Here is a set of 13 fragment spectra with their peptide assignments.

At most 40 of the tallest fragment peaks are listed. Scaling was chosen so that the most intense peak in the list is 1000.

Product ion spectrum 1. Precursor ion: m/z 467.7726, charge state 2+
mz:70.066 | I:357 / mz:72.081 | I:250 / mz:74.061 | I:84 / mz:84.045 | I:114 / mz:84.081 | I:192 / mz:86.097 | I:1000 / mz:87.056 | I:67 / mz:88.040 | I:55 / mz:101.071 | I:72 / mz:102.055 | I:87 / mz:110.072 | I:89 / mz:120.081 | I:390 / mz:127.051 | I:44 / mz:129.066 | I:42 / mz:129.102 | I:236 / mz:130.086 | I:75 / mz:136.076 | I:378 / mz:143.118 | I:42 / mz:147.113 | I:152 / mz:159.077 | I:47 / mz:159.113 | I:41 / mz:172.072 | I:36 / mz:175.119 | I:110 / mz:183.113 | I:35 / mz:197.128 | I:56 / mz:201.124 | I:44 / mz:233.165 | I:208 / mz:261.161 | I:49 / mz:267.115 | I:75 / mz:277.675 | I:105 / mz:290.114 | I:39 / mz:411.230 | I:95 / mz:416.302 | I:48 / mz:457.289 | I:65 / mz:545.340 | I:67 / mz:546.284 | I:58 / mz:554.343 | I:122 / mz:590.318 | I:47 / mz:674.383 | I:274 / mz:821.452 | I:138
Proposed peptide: IFEEIRK, probability 0.98
Intensity explained: 57%; From protein: Nardilysin (NRDC, O43847)
Marked peaks:
y1: 147.113
y3: 416.302
y4: 545.340
y5: 674.383
y6: 821.452
y6^2: 411.230
b2: 261.161
y1-18: 129.102
y1-17: 130.086
a2: 233.165
E-18 immonium: 84.045
K-17 immonium: 84.081
L/I immonium: 86.097
E immonium: 102.055
F immonium: 120.081

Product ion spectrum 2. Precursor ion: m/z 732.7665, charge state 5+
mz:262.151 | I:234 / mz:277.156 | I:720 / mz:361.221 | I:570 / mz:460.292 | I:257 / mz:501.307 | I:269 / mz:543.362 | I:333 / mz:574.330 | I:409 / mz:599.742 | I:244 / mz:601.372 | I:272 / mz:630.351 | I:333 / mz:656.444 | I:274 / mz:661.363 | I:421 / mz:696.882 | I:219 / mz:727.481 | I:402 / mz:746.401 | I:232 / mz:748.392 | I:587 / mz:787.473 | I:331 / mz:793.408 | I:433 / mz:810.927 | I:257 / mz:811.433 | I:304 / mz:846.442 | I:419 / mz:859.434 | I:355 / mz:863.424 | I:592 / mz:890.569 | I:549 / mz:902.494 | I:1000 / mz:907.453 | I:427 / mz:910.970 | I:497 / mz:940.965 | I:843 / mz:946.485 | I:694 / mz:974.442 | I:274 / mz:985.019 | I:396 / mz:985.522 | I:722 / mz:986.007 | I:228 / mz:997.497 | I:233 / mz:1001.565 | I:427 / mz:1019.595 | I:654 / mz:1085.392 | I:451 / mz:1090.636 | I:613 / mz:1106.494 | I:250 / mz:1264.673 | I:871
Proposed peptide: LYLVFPHDSSALSNSFHHLQLFDQDSSNVVSR, probability 0.90
Intensity explained: 29%; From protein: TBC1 domain family member 17 (TBC1D17, Q9HA65)
Marked peaks:
y2: 262.151
y3: 361.221
y4: 460.292
y5: 574.330
y6: 661.363
y7: 748.392
y8: 863.424
y10: 1106.494
b2: 277.156
b8: 985.522
y9-17: 974.442

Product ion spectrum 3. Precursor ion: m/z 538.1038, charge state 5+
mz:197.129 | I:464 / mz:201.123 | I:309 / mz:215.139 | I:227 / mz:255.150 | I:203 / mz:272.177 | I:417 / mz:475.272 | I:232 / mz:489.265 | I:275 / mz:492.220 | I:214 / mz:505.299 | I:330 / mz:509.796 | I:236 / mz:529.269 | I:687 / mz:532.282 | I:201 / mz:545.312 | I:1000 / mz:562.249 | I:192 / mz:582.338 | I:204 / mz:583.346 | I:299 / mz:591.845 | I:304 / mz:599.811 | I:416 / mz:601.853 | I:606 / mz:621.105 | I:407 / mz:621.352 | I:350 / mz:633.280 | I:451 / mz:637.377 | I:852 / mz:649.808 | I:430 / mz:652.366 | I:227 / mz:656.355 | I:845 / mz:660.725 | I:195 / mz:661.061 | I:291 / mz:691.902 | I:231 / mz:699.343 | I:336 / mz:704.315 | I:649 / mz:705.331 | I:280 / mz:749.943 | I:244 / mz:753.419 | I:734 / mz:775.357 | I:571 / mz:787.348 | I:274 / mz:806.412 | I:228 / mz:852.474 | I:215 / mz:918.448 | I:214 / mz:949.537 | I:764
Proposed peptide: STQLEMQLEKPKPVKPVTFSTGIK, probability 0.90
Intensity explained: 25%; From protein: CDK-activating kinase assembly factor MAT1 (MNAT1, P51948)
Marked peaks:
y5: 505.299
y6: 652.366
y7: 753.419
y8: 852.474
y9: 949.537
y9^2: 475.272
y12^2: 637.377
y14^2: 749.943
y4-17^2: 201.123

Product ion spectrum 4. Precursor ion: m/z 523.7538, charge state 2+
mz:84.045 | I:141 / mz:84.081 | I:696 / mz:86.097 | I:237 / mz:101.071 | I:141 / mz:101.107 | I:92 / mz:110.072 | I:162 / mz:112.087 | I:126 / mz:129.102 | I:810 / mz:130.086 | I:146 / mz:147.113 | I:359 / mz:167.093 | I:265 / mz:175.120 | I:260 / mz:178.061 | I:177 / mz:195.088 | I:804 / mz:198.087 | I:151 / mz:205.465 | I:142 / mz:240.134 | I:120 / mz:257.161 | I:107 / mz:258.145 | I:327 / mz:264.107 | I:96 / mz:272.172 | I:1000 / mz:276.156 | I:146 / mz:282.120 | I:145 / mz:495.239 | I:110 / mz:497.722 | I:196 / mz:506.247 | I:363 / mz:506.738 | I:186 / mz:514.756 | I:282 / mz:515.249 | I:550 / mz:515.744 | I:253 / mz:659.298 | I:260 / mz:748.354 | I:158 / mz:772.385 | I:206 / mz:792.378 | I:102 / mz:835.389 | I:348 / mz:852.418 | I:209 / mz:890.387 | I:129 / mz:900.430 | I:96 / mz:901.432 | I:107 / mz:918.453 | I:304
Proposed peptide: GHSC(pam)YRPR, probability 0.99
Intensity explained: 35%; From protein: Small ribosomal subunit protein eS6 (RPS6, P62753)
Marked peaks:
y1: 175.120
y2: 272.172
y6: 852.418
y7^2: 495.239
b2: 195.088
b3: 282.120
y5-17: 748.354
y6-17: 835.389
b3-18: 264.107
a2: 167.093
H immonium: 110.072
R-17 immonium: 112.087

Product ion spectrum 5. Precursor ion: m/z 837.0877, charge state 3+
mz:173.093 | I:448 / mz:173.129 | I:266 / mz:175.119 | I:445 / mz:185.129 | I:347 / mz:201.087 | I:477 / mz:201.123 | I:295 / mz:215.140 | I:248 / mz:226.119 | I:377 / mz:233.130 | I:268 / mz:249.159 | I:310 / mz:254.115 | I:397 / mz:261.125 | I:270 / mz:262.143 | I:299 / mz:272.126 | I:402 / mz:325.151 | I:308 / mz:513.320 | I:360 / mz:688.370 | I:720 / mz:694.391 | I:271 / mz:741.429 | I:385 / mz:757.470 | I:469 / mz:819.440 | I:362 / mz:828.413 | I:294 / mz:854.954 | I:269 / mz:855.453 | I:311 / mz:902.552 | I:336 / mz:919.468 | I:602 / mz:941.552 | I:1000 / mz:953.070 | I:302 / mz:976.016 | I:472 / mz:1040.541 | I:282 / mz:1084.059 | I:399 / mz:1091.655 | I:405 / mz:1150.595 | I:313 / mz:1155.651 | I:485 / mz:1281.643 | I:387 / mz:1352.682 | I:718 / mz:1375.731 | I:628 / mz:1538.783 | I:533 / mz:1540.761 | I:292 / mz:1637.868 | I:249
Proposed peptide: EAAASEIEAVSVAMEKEFELLDK, probability 0.99
Intensity explained: 45%; From protein: DNA excision repair protein ERCC-5 (ERCC5, P28715)
Marked peaks:
y2: 262.143
y9: 1150.595
y10: 1281.643
y11: 1352.682
y13: 1538.783
y14: 1637.868
y14^2: 819.440
y15^2: 854.954
y16^2: 919.468
y17^2: 976.016
y18^2: 1040.541
y19^2: 1084.059
b2: 201.087
b3: 272.126
b3-18: 254.115
b4-18: 325.151
a2: 173.093
y15^2+i: 855.453

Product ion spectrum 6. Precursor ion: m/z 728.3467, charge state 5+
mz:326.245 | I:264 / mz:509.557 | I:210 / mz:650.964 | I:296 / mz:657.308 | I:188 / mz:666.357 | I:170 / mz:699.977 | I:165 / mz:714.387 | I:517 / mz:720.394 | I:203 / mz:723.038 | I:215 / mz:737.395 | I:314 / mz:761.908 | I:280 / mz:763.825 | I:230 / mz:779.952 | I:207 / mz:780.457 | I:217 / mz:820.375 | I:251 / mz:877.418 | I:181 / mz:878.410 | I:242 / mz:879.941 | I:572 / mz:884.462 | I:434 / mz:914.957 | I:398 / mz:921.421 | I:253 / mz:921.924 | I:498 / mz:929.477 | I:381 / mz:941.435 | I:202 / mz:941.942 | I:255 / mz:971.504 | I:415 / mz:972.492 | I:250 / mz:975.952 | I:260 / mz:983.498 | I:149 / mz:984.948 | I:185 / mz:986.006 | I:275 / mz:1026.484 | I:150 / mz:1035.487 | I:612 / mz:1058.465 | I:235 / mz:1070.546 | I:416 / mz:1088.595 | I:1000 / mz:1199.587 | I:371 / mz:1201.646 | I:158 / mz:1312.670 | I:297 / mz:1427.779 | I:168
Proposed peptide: SHFTDKETGQEHELIESM(ox)PLLEWFANNYKK, probability 0.90
Intensity explained: 34%; From protein: Eukaryotic peptide chain release factor subunit 1 (ETF1, P62495)
Marked peaks:
y5: 666.357
y6: 737.395
y7: 884.462
y8: 1070.546
y9: 1199.587
y10: 1312.670
y12^2: 761.908
b13^2: 763.825
b13^3: 509.557
b14^2: 820.375
b16^2: 941.435
b17^2: 984.948
b18^2: 1058.465
b17-18^2: 975.952
b16^2+i: 941.942

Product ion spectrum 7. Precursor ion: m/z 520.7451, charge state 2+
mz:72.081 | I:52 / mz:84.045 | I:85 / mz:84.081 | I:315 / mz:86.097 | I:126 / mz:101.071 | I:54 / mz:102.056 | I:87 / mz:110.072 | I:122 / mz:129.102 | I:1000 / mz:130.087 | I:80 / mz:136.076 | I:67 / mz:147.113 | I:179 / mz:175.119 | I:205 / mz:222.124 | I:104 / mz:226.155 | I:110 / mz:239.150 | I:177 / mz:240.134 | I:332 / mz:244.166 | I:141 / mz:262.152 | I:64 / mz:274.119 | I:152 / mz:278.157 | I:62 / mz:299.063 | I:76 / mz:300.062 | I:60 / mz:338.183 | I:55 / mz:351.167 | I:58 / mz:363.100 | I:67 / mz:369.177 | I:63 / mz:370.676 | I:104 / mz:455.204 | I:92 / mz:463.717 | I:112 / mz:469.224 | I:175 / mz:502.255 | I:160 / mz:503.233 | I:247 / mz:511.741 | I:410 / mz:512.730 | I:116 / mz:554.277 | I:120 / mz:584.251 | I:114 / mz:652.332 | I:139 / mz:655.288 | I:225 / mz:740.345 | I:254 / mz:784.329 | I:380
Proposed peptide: QKEADMYR, probability 0.99
Intensity explained: 42%; From protein: Serine/threonine-protein kinase RIO1 (RIOK1, Q9BRS2)
Marked peaks:
y1: 175.119
y2: 338.183
y3: 469.224
y4: 584.251
y5: 655.288
y6: 784.329
b2-18: 239.150
b2-17: 240.134
b3-17: 369.177
a1: 101.071
precursor-18^2: 511.741
E-18 immonium: 84.045
K-17 immonium: 84.081
E immonium: 102.056
Y immonium: 136.076

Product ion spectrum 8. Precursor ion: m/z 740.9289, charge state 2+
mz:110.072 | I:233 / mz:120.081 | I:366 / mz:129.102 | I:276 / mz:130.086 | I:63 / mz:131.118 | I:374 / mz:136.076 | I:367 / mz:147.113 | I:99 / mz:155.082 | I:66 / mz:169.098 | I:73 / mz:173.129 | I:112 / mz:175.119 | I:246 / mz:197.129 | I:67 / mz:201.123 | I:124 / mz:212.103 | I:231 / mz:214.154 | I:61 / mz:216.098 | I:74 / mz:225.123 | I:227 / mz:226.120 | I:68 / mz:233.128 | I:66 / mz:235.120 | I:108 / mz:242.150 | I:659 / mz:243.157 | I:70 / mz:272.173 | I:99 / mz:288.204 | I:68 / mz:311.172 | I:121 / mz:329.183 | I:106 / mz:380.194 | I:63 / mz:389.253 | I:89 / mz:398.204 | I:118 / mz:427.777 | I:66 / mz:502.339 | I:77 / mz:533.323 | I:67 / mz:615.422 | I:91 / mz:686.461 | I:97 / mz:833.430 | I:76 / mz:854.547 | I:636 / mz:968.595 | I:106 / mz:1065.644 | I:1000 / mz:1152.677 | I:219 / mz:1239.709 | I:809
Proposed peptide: LQSSPNPAALLTLR, probability 0.99
Intensity explained: 67%; From protein: Dedicator of cytokinesis protein 6 (DOCK6, Q96HP0)
Marked peaks:
y1: 175.119
y2: 288.204
y3: 389.253
y4: 502.339
y5: 615.422
y6: 686.461
y8: 854.547
y8^2: 427.777
y9: 968.595
y10: 1065.644
y10^2: 533.323
y11: 1152.677
y12: 1239.709
b2: 242.150
b3: 329.183
b2-17: 225.123
b3-18: 311.172
b4-18: 398.204
a2: 214.154
int(PA): 169.098
int(PN): 212.103
int(QS): 216.098
int(PNPA): 380.194

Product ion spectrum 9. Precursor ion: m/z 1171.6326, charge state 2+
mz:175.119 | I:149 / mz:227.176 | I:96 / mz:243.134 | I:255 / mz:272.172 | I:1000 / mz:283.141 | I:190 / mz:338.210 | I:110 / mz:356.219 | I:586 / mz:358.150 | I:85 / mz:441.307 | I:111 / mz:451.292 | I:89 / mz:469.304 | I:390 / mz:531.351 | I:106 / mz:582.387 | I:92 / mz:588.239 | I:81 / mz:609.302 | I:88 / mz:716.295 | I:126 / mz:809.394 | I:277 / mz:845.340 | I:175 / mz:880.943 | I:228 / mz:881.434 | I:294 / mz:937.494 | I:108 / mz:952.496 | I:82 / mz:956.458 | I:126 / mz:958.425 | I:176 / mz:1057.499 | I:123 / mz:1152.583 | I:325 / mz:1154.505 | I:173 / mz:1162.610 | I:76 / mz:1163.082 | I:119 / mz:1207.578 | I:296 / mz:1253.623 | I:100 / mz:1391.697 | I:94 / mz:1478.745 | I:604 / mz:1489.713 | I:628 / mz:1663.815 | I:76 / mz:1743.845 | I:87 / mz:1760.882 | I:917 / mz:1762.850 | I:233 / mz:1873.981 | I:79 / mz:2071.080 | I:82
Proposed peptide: ELLLLPGQPQTPVFPSTHDPR, probability 0.99
Intensity explained: 68%; From protein: Histone-lysine N-methyltransferase SETD1B (SETD1B, Q9UPS6)
Marked peaks:
y1: 175.119
y2: 272.172
y7: 809.394
y8: 956.458
y10: 1152.583
y11: 1253.623
y13: 1478.745
y15: 1663.815
y16: 1760.882
y16^2: 880.943
y17: 1873.981
y17^2: 937.494
b2: 243.134
b3: 356.219
b4: 469.304
b5: 582.387
b19: 2071.080
y16-17: 1743.845
b3-18: 338.210
b4-18: 451.292
a4: 441.307
int(LL): 227.176
int(PGQ): 283.141
int(PGQPQT): 609.302

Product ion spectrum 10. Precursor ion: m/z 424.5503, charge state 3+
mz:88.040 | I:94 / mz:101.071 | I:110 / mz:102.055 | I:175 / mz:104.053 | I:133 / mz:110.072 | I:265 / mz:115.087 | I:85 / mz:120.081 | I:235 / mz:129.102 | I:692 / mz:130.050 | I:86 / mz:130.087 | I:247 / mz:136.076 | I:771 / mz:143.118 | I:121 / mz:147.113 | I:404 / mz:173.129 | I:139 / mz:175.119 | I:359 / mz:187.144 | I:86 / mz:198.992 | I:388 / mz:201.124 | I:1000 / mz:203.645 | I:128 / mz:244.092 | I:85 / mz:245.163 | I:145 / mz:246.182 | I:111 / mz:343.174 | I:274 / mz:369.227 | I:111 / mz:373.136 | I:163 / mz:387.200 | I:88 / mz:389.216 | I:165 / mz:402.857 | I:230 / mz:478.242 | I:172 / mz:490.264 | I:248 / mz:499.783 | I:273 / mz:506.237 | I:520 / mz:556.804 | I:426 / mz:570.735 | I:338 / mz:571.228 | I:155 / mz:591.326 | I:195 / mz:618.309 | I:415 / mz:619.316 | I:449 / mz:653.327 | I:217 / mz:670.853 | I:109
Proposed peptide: RGEYIYTGNAK, probability 0.99
Intensity explained: 53%; From protein: Retinoblastoma-binding protein 5 (RBBP5, Q15291)
Marked peaks:
y1: 147.113
y4: 389.216
y5: 490.264
y6: 653.327
b3: 343.174
b4: 506.237
b5: 619.316
y1-18: 129.102
y1-17: 130.087
y2-17: 201.124
a4: 478.242
a5: 591.326
E immonium: 102.055
Y immonium: 136.076

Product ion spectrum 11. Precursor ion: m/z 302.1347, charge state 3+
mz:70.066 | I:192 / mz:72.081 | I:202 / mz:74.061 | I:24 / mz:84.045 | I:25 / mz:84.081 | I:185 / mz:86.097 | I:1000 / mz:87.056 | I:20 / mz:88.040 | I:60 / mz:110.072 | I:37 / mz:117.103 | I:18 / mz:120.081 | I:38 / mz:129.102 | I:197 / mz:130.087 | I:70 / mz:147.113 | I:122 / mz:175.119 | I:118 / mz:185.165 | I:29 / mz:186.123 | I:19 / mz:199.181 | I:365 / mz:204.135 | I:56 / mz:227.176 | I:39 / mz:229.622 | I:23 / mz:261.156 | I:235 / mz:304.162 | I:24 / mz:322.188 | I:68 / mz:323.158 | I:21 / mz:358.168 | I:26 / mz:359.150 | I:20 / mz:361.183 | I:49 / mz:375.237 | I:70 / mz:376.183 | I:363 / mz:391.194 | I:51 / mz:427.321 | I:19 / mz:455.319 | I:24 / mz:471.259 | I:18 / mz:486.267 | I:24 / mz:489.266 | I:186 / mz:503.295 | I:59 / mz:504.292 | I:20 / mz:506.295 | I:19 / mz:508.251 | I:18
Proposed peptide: DGSHADFR, probability 0.90
Intensity explained: 9%; From protein: RNA-binding protein 6 (RBM6, P78332)
Marked peaks:
y1: 175.119
y2: 322.188
y4: 508.251
y5^2: 323.158
y6-17^2: 358.168
a1: 88.040
H immonium: 110.072
F immonium: 120.081

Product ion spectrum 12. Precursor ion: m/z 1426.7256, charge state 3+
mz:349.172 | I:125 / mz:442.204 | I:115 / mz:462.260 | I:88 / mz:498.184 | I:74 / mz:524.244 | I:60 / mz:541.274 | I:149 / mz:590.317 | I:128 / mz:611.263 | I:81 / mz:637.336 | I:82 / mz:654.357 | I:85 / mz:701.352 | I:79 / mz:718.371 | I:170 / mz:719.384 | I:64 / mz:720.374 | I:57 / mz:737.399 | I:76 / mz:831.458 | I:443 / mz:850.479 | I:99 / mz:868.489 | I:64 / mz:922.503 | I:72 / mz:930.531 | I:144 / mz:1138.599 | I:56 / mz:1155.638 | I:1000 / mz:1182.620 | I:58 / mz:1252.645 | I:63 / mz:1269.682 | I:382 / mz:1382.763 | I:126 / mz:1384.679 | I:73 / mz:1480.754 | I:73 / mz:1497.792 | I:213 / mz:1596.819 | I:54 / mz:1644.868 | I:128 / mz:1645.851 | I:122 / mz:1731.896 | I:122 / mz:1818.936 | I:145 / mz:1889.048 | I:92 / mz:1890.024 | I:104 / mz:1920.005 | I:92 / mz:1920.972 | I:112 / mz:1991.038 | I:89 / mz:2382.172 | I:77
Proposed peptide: VNNNVLTIDQASDLVTTVFNEATSSFDLNPQVLQQLDSK, probability 0.99
Intensity explained: 84%; From protein: TATA-binding protein-associated factor 172 (BTAF1, O14981)
Marked peaks:
y3: 349.172
y4: 462.260
y5: 590.317
y6: 718.371
y7: 831.458
y8: 930.531
y10: 1155.638
y11: 1269.682
y12: 1382.763
y13: 1497.792
y14: 1644.868
y15: 1731.896
y16: 1818.936
y17: 1920.005
y18: 1991.038
b4: 442.204
b5: 541.274
b6: 654.357
b8: 868.489
b11: 1182.620
b13: 1384.679
b15: 1596.819
y6-17: 701.352
y10-17: 1138.599
y11-17: 1252.645
b5-17: 524.244
b6-17: 637.336
b7-18: 737.399
b8-18: 850.479
b14-17: 1480.754

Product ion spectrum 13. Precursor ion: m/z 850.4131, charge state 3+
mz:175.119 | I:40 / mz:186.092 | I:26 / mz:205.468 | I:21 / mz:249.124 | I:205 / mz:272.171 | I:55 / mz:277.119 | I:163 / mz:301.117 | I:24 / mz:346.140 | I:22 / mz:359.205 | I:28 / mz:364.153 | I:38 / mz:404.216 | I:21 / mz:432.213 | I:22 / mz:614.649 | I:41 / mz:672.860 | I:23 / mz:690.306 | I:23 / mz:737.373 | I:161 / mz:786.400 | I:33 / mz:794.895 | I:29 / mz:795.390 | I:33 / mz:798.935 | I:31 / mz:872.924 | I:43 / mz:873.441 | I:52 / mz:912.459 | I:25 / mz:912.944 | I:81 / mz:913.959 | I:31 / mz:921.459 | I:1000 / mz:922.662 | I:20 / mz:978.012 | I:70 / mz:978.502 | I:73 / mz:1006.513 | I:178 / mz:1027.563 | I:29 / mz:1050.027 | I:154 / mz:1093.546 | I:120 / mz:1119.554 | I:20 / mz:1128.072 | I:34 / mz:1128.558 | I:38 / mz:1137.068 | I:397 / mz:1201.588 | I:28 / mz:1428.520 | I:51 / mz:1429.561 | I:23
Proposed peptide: FESSSGLPGVDETLSQGQSQRPSR, probability 0.99
Intensity explained: 84%; From protein: Tyrosine-protein phosphatase non-receptor type 13 (PTPN13, Q12923)
Marked peaks:
y1: 175.119
y3: 359.205
y12^2: 672.860
y13^2: 737.373
y14^2: 794.895
y16^2: 872.924
y17^2: 921.459
y18^2: 978.012
y19^2: 1006.513
y20^2: 1050.027
y21^2: 1093.546
y22^2: 1137.068
y23^2: 1201.588
b2: 277.119
b3: 364.153
y17-18^2: 912.459
y17-17^2: 912.944
y22-18^2: 1128.072
y22-17^2: 1128.558
b3-18: 346.140
b7-18: 690.306
a2: 249.124
y14^2+i: 795.390

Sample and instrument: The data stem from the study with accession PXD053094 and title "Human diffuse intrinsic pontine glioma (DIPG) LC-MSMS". Biological source: Homo sapiens. Conditions of this sample: material: anti-Flag immunoprecipitate from whole-cell lysate; extract: Flag affinity pull-down, SDS-PAGE gel bands. Digestion protease: trypsin. The fragmentation method was HCD, and the measurements were made on Q Exactive HF.